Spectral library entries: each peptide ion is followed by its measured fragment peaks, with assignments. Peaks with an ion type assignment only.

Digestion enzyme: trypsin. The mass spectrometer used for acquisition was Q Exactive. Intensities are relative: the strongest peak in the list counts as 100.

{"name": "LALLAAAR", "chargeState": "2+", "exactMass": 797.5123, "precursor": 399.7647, "MZ": [112.088, 115.087, 143.081, 157.134, 158.093, 175.119, 185.129, 199.181, 214.119, 227.176, 229.130, 246.156, 256.166, 298.213, 300.168, 317.194, 327.203, 369.250, 371.203, 388.231, 484.292, 501.315, 614.399, 685.441], "ab": [3, 11, 9, 76, 18, 43, 88, 30, 2, 13, 23, 2, 12, 25, 20, 22, 8, 8, 11, 100, 2, 86, 82, 49], "ion": ["imm(R-NH3)", "int. AA-CO", "int. AA", "a2", "y1-NH3", "y1", "b2", "int. LL-CO", "int. AAA", "int. LL", "y2-NH3", "y2", "int. LAA", "b3", "y3-NH3", "y3", "int. LAAA", "int. ALLA", "y4-NH3", "y4", "y5-NH3", "y5", "y6", "y7"]}
Match confidence: 0.99

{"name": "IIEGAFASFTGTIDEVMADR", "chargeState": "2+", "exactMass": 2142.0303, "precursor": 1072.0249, "MZ": [120.081, 175.119, 187.071, 199.181, 227.175, 258.109, 290.147, 361.183, 371.193, 492.221, 720.334, 835.350, 1106.511, 1207.552, 1354.627, 1441.672], "ab": [87, 90, 10, 57, 33, 22, 18, 12, 28, 18, 74, 25, 19, 80, 43, 100], "ion": ["imm(F)", "y1", "int. EG", "a2", "b2", "int. EGA", "y2", "y3", "int. IEGA", "y4", "y6", "y7", "y10", "y11", "y12", "y13"]}
Match confidence: 0.99